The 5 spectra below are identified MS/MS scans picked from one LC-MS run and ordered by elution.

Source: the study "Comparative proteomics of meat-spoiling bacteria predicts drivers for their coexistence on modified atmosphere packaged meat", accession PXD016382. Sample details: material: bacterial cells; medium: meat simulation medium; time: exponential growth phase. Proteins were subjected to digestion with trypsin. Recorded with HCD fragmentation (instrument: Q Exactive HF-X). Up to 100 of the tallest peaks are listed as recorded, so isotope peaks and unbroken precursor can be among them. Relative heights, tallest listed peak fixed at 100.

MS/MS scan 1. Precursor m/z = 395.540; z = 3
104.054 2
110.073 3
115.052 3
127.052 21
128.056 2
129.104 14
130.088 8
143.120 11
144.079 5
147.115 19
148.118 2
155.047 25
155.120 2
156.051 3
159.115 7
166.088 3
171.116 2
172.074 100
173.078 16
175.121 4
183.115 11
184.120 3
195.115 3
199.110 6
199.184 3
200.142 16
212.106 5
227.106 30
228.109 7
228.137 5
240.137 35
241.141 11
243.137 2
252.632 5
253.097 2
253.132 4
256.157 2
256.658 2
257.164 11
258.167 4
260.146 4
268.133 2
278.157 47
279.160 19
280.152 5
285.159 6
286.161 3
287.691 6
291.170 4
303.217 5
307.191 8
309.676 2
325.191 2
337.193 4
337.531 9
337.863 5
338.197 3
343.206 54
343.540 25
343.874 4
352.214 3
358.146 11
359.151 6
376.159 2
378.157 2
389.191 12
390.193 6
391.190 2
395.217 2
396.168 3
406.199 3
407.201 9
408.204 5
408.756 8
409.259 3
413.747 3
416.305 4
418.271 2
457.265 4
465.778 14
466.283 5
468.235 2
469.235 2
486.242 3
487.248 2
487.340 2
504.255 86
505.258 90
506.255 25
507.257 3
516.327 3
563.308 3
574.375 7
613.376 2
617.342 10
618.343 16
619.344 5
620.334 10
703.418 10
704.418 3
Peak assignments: 147.115 (y1 +K) | 291.170 (y3 +SG) | 406.199 (y4 +D) | 260.146 (y5++ +L) | 129.104 (y1-H2O) | 130.088 (y1-NH3) | 159.115 (a2) | 110.073 (immonium H) | 148.118 (y1 M+1)
Likeliest peptide: SVDHNILDSGK
Est. probability: 90%
Mods: none; Intensity explained: 6%; Bond coverage: 4 of 10; Species: Carnobacterium maltaromaticum

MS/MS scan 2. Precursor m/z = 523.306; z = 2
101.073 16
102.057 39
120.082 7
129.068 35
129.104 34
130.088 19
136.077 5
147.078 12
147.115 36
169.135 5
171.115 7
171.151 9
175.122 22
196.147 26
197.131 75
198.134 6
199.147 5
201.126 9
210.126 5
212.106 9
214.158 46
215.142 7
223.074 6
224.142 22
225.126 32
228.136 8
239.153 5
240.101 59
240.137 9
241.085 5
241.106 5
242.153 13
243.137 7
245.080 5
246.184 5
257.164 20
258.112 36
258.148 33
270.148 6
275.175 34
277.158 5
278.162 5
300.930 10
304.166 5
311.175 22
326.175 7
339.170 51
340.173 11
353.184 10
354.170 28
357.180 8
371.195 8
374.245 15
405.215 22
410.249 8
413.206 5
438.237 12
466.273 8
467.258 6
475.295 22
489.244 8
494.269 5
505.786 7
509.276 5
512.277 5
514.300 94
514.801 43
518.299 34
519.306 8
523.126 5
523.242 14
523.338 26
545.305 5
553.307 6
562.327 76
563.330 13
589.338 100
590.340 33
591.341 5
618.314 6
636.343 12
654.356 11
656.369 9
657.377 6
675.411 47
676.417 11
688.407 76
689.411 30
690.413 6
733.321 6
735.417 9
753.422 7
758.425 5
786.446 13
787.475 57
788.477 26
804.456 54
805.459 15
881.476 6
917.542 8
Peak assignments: 147.115 (y1 +K) | 275.175 (y2 +Q) | 374.245 (y3 +V) | 475.295 (y4 +T) | 562.327 (y5 +S) | 675.411 (y6 +L) | 804.456 (y7 +E) | 917.542 (y8 +L) | 242.153 (b2 +QL) | 371.195 (b3 +E) | 129.104 (y1-H2O) | 130.088 (y1-NH3) | 257.164 (y2-H2O) | 258.148 (y2-NH3) | 545.305 (y5-NH3) | 786.446 (y7-H2O) | 224.142 (b2-H2O) | 225.126 (b2-NH3) | 353.184 (b3-H2O) | 354.170 (b3-NH3) | 466.273 (b4-H2O) | 467.258 (b4-NH3) | 553.307 (b5-H2O) | 654.356 (b6-H2O) | 753.422 (b7-H2O) | 881.476 (b8-H2O) | 101.073 (a1) | 214.158 (a2) | 514.300 (prec-H2O++) | 102.057 (immonium E) | 514.801 (prec-H2O++ M+1) | 563.330 (y5 M+1) | 676.417 (y6 M+1) | 805.459 (y7 M+1)
Likeliest peptide: QLELSTVQK
Est. probability: 99%
Mods: none; Intensity explained: 44%; Bond coverage: 8 of 8; Species: Carnobacterium maltaromaticum
Probably co-isolated: EQVVALTER (2+), giving 175.122 (y1) | 258.112 (b2) | 304.166 (y2) | 357.180 (b3) | 405.215 (y3) | 518.299 (y4) | 589.338 (y5) | 688.407 (y6) | 787.475 (y7)

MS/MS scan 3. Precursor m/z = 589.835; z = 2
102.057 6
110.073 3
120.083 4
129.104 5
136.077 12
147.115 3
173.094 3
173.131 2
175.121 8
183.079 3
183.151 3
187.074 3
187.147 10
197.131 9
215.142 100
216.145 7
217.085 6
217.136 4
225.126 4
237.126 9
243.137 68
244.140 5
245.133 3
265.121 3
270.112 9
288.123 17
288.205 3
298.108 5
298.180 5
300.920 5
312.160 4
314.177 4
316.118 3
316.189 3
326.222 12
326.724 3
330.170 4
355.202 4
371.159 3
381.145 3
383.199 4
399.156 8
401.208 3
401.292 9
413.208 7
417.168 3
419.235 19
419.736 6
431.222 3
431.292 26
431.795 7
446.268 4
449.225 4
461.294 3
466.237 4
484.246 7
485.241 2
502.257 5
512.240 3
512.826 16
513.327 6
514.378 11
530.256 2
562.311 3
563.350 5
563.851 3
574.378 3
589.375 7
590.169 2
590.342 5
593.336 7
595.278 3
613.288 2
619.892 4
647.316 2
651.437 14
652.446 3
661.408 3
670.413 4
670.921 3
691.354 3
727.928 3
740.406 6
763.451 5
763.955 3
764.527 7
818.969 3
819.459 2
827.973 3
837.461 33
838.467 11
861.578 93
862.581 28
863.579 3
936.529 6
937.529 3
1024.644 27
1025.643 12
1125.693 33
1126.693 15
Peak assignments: 147.115 (y1 +K) | 446.268 (y4 +GIE) | 593.336 (y5 +F) | 740.406 (y6 +F) | 837.461 (y7 +P) | 419.235 (y7++) | 936.529 (y8 +V) | 243.137 (b2 +EI) | 129.104 (y1-H2O) | 225.126 (b2-H2O) | 102.057 (a1) | 215.142 (a2) | 449.225 (int(PFFG)) | 562.311 (int(PFFGI)) | 691.354 (int(PFFGIE)) | 120.083 (immonium F) | 216.145 (a2 M+1) | 244.140 (b2 M+1) | 419.736 (y7++ M+1) | 838.467 (y7 M+1) | 937.529 (y8 M+1)
Likeliest peptide: EIVPFFGIEK
Est. probability: 99%
Mods: none; Intensity explained: 34%; Bond coverage: 6 of 9; Species: Carnobacterium maltaromaticum

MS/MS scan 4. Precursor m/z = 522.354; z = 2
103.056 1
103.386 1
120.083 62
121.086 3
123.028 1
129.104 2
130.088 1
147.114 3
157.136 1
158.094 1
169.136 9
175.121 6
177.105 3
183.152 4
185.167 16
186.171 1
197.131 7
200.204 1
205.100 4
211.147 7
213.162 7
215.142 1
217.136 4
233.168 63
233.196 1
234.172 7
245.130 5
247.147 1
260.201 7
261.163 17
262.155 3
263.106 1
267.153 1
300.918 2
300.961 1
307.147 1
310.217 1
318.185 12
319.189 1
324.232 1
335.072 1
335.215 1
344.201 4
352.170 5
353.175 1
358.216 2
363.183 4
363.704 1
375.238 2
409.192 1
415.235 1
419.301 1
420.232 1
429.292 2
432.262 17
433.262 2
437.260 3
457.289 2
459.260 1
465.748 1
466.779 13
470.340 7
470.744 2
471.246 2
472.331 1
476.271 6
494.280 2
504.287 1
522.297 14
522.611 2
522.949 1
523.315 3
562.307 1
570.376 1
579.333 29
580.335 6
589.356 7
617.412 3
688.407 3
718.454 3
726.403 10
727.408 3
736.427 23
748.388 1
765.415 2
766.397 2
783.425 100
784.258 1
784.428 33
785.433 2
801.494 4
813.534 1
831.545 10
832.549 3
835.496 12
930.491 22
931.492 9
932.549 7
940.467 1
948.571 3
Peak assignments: 147.114 (y1 +K) | 260.201 (y2 +I) | 470.340 (y4 +PL) | 617.412 (y5 +F) | 718.454 (y6 +T) | 831.545 (y7 +L) | 213.162 (b2 +IV) | 129.104 (y1-H2O) | 130.088 (y1-NH3) | 813.534 (y7-H2O) | 185.167 (a2) | 324.232 (int(PLI)) | 358.216 (int(FPL)) | 120.083 (immonium F) | 121.086 (immonium F M+1) | 186.171 (a2 M+1) | 832.549 (y7 M+1)
Likeliest peptide: IVLTFPLIK
Est. probability: 99%
Mods: none; Intensity explained: 19%; Bond coverage: 6 of 8; Species: Carnobacterium maltaromaticum
Probably co-isolated: LPVFLLGMR (2+), giving 175.121 (y1) | 211.147 (b2) | 310.217 (b3) | 363.183 (y3) | 457.289 (b4) | 476.271 (y4) | 570.376 (b5) | 589.356 (y5) | 736.427 (y6) | 835.496 (y7) | 932.549 (y8)

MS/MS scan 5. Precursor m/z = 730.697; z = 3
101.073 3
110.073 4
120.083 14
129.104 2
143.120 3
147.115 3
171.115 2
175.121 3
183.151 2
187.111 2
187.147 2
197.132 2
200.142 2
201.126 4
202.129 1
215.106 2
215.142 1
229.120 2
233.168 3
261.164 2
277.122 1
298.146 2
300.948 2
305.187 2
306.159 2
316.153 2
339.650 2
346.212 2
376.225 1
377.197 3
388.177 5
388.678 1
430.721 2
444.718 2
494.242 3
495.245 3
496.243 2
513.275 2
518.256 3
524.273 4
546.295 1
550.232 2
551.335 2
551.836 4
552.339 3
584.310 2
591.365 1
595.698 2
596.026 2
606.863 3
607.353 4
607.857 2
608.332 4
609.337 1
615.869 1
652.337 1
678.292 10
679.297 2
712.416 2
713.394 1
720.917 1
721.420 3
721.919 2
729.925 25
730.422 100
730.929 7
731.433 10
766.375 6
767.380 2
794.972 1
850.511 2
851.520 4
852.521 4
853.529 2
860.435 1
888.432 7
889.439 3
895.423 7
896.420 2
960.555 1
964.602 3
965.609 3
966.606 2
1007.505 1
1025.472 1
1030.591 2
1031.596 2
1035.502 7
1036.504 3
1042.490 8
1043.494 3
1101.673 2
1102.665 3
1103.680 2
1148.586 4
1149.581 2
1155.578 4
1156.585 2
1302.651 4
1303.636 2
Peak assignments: 175.121 (y1 +R) | 377.197 (y3 +AM) | 524.273 (y4 +F) | 652.337 (y5 +Q) | 766.375 (y6 +N) | 895.423 (y7 +E) | 1042.490 (y8 +F) | 1155.578 (y9 +L) | 1302.651 (y10 +F) | 550.232 (b4) | 678.292 (b5 +Q) | 339.650 (b5++) | 388.177 (b6++ +P) | 888.432 (b7 +L) | 444.718 (b7++) | 1035.502 (b8 +F) | 518.256 (b8++) | 1148.586 (b9 +L) | 1025.472 (y8-NH3) | 860.435 (a7) | 1007.505 (a8) | 233.168 (int(LF-CO)) | 261.164 (int(LF)) | 277.122 (int(FE)) | 101.073 (immonium Q) | 120.083 (immonium F) | 388.678 (b6++ M+1) | 679.297 (b5 M+1) | 767.380 (y6 M+1) | 889.439 (b7 M+1) | 896.420 (y7 M+1) | 1036.504 (b8 M+1) | 1043.494 (y8 M+1) | 1149.581 (b9 M+1) | 1156.585 (y9 M+1)
Likeliest peptide: DRYDQPLFLFENQFAMR
Est. probability: 99%
Mods: none; Intensity explained: 32%; Bond coverage: 12 of 16; Species: Carnobacterium maltaromaticum